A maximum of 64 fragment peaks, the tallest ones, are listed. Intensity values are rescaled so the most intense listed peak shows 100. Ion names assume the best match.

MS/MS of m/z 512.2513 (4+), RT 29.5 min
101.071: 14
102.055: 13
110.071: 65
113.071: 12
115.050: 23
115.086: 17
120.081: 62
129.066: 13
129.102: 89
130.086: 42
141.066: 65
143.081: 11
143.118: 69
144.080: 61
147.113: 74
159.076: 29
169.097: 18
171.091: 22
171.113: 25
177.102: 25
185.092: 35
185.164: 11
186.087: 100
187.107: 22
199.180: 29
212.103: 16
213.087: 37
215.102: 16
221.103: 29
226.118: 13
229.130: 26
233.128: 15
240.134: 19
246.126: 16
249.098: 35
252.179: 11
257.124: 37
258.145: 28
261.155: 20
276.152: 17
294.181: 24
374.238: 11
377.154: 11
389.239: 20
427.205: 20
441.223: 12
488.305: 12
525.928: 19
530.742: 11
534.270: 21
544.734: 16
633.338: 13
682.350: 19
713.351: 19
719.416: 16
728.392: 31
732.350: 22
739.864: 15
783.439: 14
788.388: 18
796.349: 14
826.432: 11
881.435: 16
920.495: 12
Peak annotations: 147.113 [y1] | 276.152 [y2] | 389.239 [y3] | 488.305 [y4] | 783.439 [y7] | 920.495 [y8] | 682.350 [y12²⁺] | 739.864 [y13²⁺] | 788.388 [y14²⁺] | 525.928 [y14³⁺] | 115.050 [b2] | 186.087 [b3] | 257.124 [b4] | 129.102 [y1-H2O] | 130.086 [y1-NH3] | 258.145 [y2-H2O] | 229.130 [a4] | 102.055 [imm(E)] | 110.071 [imm(H)]
Assignment: GGAAVDPDSGLE[Carbamidomethyl]HSAHVLEK
Estimated probability: 55%
Other contenders: GGAAVDPDSGLEH[Carbamidomethyl]SAHVLEK (10%)
The site of the modification is ambiguous.

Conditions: Material from Homo sapiens was analysed. The proteins were cleaved with trypsin. The instrument was Q Exactive, and the fragmentation method was HCD.